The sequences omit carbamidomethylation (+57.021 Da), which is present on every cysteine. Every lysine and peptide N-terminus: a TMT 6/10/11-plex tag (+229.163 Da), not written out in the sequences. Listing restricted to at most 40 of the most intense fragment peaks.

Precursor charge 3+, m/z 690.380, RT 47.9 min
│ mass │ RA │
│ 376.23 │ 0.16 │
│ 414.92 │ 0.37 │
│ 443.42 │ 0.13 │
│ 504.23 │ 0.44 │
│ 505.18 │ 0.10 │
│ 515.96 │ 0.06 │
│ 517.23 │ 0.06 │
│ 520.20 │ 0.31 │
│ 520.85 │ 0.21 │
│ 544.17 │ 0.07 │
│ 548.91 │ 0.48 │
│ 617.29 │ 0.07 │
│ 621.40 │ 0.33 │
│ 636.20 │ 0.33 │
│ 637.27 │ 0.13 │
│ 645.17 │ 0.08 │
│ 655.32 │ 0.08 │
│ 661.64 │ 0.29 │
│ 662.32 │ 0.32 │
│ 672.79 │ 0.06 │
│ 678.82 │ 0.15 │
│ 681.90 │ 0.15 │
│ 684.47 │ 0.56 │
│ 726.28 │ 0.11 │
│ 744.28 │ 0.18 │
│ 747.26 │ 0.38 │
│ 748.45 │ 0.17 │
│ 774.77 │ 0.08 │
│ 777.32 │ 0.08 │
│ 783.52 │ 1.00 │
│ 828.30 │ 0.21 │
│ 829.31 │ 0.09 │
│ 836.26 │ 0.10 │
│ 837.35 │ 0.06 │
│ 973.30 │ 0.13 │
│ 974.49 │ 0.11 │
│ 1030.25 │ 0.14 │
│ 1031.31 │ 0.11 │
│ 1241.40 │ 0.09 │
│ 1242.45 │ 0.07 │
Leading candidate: SSITEPEGPGGPNIQK
P(correct): 99%
PTMs: only the fixed ones | Elemental formula: C84[13C]8H151N21[15N]2O30 | Backbone bonds with an ion: 10 of 15 | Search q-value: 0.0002 | Source protein: Apoptosis-stimulating of p53 protein 1 (Ppp1r13b, Q62415) | Taxon: Mus musculus | Measured neutral mass: 2068.118 Da
Assignments:
376.23  y(1)
414.92  y(5)^2
443.42  y(6)^2
504.23  y(2)
505.18  y(2) M+1
515.96  b(8)^2
517.23  b(3)
520.20  y(8)^2
548.91  y(9)^2
617.29  y(3)
621.40  b(11)^2
662.32  y(11)^2
684.47  precursor-H2O^3
726.28  y(12)^2
747.26  b(5)
748.45  b(5) M+1
777.32  y(13)^2
783.52  b(14)^2
828.30  y(5)
829.31  y(5) M+1
973.30  b(7)
1030.25  b(8)
1031.31  b(8) M+1
1241.40  b(11)
1242.45  b(11) M+1

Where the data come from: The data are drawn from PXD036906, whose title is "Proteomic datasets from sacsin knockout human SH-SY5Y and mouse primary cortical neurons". The biological source of the sample is Mus musculus. Protein digestion was performed with trypsin. Acquired with CID fragmentation. The fragment scans are low resolution (about ±0.5 m/z).